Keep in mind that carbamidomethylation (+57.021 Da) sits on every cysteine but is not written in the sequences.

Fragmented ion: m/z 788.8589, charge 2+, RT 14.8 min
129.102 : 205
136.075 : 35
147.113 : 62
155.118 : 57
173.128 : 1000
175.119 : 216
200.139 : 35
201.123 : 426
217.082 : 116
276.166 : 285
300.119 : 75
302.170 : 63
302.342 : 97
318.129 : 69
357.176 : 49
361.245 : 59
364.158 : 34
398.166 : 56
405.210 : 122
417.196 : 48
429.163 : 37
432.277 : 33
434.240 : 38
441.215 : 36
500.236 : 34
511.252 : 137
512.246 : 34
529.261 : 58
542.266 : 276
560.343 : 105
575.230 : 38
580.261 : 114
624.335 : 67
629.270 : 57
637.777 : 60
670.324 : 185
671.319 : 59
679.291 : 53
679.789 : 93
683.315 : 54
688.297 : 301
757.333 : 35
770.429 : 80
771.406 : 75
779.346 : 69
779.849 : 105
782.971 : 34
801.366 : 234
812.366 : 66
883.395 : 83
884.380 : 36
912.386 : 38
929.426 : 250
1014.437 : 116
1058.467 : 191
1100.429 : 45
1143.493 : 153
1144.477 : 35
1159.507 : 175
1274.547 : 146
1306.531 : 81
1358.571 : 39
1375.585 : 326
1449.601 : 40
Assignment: KAAYEMAENQHER
Match confidence: 90%
Mods: none; Elemental formula: C65H101N21O23S; Calculated monoisotopic mass: 1575.7100 Da; Mass error: -4.3 ppm; Bonds covered: 9 of 12; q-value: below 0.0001; Protein match: SSU ribosomal protein S17P/S11 (QR46_4117, A0A132NPI8)
Fragment assignments: 175.12 -> y1+; 1143.49 -> y9+; 1014.44 -> y8+; 779.85 -> parent-H2O++; 883.40 -> y7+; 1306.53 -> y10+; 812.37 -> y6+; 398.17 -> y6-NH3++; 683.32 -> y5+; 434.24 -> b4+; 441.22 -> y3+; 200.14 -> b2+; 136.08 -> Imm-Y
Looks chimeric with: TVTDTEQMQHETR (2+), giving 201.12 -> b2+; 276.17 -> y2+; 302.17 -> b3+; 405.21 -> y3+; 417.20 -> b4+; 542.27 -> y4+; 670.32 -> y5+; 801.37 -> y6+; 929.43 -> y7+; 1058.47 -> y8+; 1159.51 -> y9+; 1375.59 -> y11+

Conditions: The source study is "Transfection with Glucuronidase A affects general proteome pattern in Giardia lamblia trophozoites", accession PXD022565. The origin of the sample is Giardia duodenalis assemblage B. Recorded for this sample: strain: WBC6; material: trophozoites; genotype: wild type (untransfected); medium: modified TYI-S-33. Digestion was done with trypsin. Run on Q Exactive HF, fragmented with HCD.